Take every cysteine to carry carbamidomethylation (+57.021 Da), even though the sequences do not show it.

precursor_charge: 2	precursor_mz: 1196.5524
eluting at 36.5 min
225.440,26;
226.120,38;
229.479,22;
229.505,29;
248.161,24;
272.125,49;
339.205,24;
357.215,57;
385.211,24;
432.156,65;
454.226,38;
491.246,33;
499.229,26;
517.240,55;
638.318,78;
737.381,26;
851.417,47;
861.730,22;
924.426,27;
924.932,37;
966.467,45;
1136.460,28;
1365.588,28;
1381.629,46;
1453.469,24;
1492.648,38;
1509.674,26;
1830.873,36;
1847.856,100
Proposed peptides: {"VGDICPQLQNDWDNVFENTK": 0.99}
Mods: only the fixed ones; Formula: C103H154N28O36S; Theoretical neutral mass: 2391.0801 Da; Precursor mass error: +4.2 ppm; Bond coverage: 11 of 19; Measured neutral mass: 2391.090 Da; Residues the ladder does not order: V1-D3, P6-L8, N10-W12, E17-N18, T19-K20
Labelled peaks: 226.120 is PQ internal; 248.161 is y2; 272.125 is b3; 339.205 is PQL internal; 357.215 is a4; 385.211 is b4; 491.246 is y4; 638.318 is y5; 737.381 is y6; 851.417 is y7; 924.426 is y15^2; 924.932 is y15^2 13C; 966.467 is y8; 1381.629 is y11; 1492.648 is y12-17; 1509.674 is y12; 1847.856 is y15

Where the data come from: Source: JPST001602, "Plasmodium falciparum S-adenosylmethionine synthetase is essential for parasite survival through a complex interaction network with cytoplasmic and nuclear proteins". Biotin labelling (50 µM); streptavidin bead enrichment; SP3 tryptic digestion; nanoLC on HSS-T3 C18 with a 40-min gradient; Orbitrap Exploris 480 positive-mode DDA Top10; label-free quantification in MaxQuant; three technical replicates. Recorded for this sample: organism: Plasmodium falciparum; strain: NF54; extract: streptavidin pull-down of biotinylated proteins; method: nanoLC-MS/MS Orbitrap Exploris 480 DDA positive mode. Enzyme used for proteolysis: trypsin. Fragmented by HCD.